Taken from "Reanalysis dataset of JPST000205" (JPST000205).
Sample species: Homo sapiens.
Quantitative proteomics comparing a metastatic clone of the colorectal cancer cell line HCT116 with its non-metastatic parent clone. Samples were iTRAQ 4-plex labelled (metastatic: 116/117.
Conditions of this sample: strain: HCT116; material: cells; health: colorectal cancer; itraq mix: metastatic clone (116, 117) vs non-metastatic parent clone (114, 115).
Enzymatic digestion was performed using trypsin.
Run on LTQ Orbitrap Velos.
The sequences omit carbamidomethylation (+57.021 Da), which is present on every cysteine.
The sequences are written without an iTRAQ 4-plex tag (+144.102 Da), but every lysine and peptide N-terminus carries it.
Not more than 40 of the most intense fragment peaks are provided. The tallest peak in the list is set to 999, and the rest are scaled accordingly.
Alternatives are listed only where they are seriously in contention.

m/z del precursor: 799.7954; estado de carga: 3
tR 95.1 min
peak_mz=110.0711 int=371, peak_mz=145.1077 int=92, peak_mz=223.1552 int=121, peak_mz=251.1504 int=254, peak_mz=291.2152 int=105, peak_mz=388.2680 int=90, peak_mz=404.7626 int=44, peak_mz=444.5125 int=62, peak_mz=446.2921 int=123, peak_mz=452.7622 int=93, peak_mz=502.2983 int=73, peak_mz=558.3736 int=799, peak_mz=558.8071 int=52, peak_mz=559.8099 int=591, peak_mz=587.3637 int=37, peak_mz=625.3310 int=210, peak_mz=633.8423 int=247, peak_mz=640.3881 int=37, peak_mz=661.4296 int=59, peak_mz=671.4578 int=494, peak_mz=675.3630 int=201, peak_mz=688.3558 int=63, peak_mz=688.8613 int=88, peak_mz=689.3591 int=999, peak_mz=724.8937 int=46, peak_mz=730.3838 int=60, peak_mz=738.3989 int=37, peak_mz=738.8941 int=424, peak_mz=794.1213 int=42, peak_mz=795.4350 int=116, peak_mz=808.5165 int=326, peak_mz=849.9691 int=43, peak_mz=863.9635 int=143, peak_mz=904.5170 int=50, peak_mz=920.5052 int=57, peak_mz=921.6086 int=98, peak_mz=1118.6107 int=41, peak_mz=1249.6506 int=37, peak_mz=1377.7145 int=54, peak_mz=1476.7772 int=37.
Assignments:
291.2152,y1 +K
388.2680,y2 +P
558.3736,y4 +LG
671.4578,y5 +L
808.5165,y6 +H
404.7626,y6++
921.6086,y7 +L
640.3881,y10++ +MQV
661.4296,b3 +MIK
904.5170,b5 +NE
452.7622,b5++
502.2983,b6++ +V
1118.6107,b7 +D
559.8099,b7++
1249.6506,b8 +M
625.3310,b8++
1377.7145,b9 +Q
689.3591,b9++
1476.7772,b10 +V
738.8941,b10++
795.4350,b11++ +L
863.9635,b12++ +H
920.5052,b13++ +L
730.3838,b10-NH3++
794.1213,precursor-NH3+++
223.1552,int. LH-CO
251.1504,int. LH
110.0711,imm. H
145.1077,tag ion
Proposed peptides: {"MIKNEVDMQVLHLLGPK": "99%"}
Mods: only the fixed ones
Molecular formula: C99[13C]9H185N26[15N]3O27S2
Calculated mass: 2396.3649 Da
Explained intensity: 86%
Order taken from the database: M1-K3, N4-E5, L14-G15